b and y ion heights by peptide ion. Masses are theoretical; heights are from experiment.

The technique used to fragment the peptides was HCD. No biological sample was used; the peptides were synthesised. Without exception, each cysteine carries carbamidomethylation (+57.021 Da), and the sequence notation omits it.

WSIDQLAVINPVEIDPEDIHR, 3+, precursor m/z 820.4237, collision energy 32
[
175.119/9 y1
274.119/9 b2
312.178/4 y2
383.696/16 y6^2
425.262/15 y3
441.209/4 y7^2
502.230/4 b4
540.289/9 y4
630.288/3 b5
660.333/14 y11^2
669.331/4 y5
717.355/3 y12^2
743.372/4 b6
766.384/100 y6
773.897/1 y13^2
814.409/9 b7
881.411/26 y7
913.478/11 b8
915.491/2 y16^2
994.495/22 y8
1026.562/5 b9
1123.538/42 y9
1140.605/7 b10
1222.606/5 y10
1319.659/22 y11
1433.702/8 y12
1546.786/2 y13
]

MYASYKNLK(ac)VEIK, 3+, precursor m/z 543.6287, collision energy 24
[
147.113/2 y1
260.197/4 y2
295.111/12 b2
366.148/3 b3
389.239/1 y3
488.308/2 y4
507.321/2 y8^2
588.853/5 y9^2
632.369/20 y10^2
658.413/2 y5
667.888/100 y11^2
749.419/54 y12^2
771.497/1 y6
885.540/3 y7
]

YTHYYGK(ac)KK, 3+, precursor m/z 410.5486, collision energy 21
[
147.113/3 y1
265.118/12 b2
275.208/2 y2
333.203/2 y5^2
402.177/5 b3
414.734/12 y6^2
445.313/1 y3
483.264/100 y7^2
502.335/7 y4
533.788/84 y8^2
565.241/2 b4
665.398/7 y5
828.461/10 y6
]

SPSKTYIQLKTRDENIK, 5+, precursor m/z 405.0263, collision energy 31
[
147.113/100 y1
185.092/17 b2
260.197/24 y2
272.124/4 b3
335.189/3 y8^3
374.240/8 y3
387.709/6 y6^2
438.233/29 y7^2
453.265/25 y11^3
502.280/39 y8^2
503.282/17 y4
507.619/20 y12^3
541.302/24 y13^3
558.822/64 y9^2
584.000/10 y14^3
613.011/15 y15^3
622.852/59 y10^2
679.394/40 y11^2
760.925/15 y12^2
811.449/26 y13^2
875.458/7 y7
1003.553/7 y8
1116.637/6 y9
]

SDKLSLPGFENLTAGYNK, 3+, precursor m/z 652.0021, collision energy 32
[
147.113/10 y1
203.066/2 b2
261.156/31 y2
327.166/2 y6^2
331.161/6 b3
399.721/2 b8^2
424.219/11 y3
444.245/17 b4
473.256/2 b9^2
481.241/39 y4
531.277/20 b5
537.777/2 b10^2
552.278/53 y5
644.361/54 b6
651.340/4 b12^2
653.325/100 y6
655.822/24 y12^2
766.409/22 y7
798.436/29 b8
880.452/37 y8
945.504/10 b9
1009.495/16 y9
1074.547/9 b10
1156.563/3 y10
1188.589/12 b11
1213.585/8 y11
1310.638/1 y12
]

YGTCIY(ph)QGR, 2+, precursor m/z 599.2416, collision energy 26
[
175.119/7 y1
221.092/25 b2
232.140/11 y2
322.140/19 b3
360.199/16 y3
438.675/54 y6^2
482.170/12 b4
489.199/70 y7^2
517.710/17 y8^2
595.254/6 b5
603.229/100 y4
716.313/71 y5
838.284/2 b6
876.343/52 y6
977.391/17 y7
1034.412/33 y8
]

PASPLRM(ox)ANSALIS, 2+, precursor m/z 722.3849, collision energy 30
[
106.050/2 y1
169.097/18 b2
219.134/24 y2
256.129/25 b3
420.723/3 b8^2
466.266/2 b5
477.745/22 b9^2
489.755/1 y9^2
521.261/42 b10^2
556.779/100 b11^2
604.330/10 y6
613.322/38 b12^2
622.367/3 b6
669.864/3 b13^2
769.403/3 b7
840.440/6 b8
954.483/5 b9
978.504/2 y9
1041.515/3 b10
1112.552/27 b11
1188.641/3 y11
1225.636/32 b12
1275.673/2 y12
]

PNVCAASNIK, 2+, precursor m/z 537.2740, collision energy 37
[
147.113/19 y1
212.103/100 b2
260.197/10 y2
311.171/25 b3
374.240/12 y3
461.272/24 y4
471.202/7 b4
532.309/18 y5
542.239/4 b5
603.346/26 y6
613.276/3 b6
700.308/2 b7
763.377/40 y7
814.351/4 b8
862.445/20 y8
976.488/16 y9
]

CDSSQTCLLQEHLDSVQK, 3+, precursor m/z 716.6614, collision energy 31
[
147.113/26 y1
275.171/26 y2
276.065/100 b2
363.097/53 b3
374.240/6 y3
413.725/9 y7^2
450.129/9 b4
461.272/32 y4
542.275/6 y9^2
576.299/24 y5
578.188/6 b5
598.817/15 y10^2
655.359/15 y11^2
689.383/24 y6
735.375/38 y12^2
785.898/59 y13^2
826.442/35 y7
849.928/12 y14^2
893.444/41 y15^2
936.960/35 y16^2
955.484/32 y8
994.473/12 y17^2
1083.543/29 y9
1196.627/26 y10
1309.711/9 y11
1469.742/6 y12
]

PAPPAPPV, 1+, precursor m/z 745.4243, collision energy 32
[
169.097/7 b2
215.139/8 y2
266.150/31 b3
312.192/63 y3
363.203/7 b4
383.229/2 y4
434.240/13 b5
480.282/4 y5
531.293/4 b6
577.334/100 y6
]